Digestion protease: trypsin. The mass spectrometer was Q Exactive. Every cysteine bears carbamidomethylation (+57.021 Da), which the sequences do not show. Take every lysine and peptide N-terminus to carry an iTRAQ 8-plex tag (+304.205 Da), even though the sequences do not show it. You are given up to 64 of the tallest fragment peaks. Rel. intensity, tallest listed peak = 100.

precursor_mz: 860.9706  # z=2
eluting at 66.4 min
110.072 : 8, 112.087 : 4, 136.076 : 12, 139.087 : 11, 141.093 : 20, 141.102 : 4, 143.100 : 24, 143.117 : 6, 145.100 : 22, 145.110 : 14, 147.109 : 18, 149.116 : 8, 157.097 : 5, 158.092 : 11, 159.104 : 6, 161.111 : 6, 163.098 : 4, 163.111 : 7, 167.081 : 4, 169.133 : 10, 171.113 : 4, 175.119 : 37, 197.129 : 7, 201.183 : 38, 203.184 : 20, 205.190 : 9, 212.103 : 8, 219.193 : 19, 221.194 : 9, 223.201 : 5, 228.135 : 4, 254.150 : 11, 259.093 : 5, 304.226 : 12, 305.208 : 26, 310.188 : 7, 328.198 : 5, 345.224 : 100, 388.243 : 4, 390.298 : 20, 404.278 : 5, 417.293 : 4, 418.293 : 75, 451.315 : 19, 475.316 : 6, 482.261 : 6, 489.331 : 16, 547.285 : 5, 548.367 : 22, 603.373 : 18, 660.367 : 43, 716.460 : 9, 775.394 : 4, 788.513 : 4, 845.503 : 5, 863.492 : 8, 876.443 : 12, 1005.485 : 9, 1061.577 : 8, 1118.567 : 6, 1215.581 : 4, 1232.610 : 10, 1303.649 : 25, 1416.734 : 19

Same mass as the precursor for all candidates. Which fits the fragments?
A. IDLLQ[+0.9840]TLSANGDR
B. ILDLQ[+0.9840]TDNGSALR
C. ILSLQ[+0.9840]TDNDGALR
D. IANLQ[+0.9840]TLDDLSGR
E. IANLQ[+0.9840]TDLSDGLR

Answer E: IANLQ[+0.9840]TDLSDGLR. The matched b and y ions number 3 for A, 3 for B, 3 for C, 13 for D and 16 for E.

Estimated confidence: 99%
Peak identities: 112.087 imm(R-NH3); 143.117 int GL-CO; 158.092 y1-NH3+; 171.113 int GL; 175.119 y1+; 228.135 int NL; 328.198 y3-NH3+; 345.224 y3+; 390.298 a1+; 418.293 b1+; 489.331 b2+; 547.285 y5+; 603.373 b3+; 660.367 y6+; 716.460 b4+; 775.394 y7+; 845.503 b5+; 876.443 y8+; 1005.485 y9+; 1061.577 b7+; 1118.567 y10+; 1215.581 y11-NH3+; 1232.610 y11+; 1303.649 y12+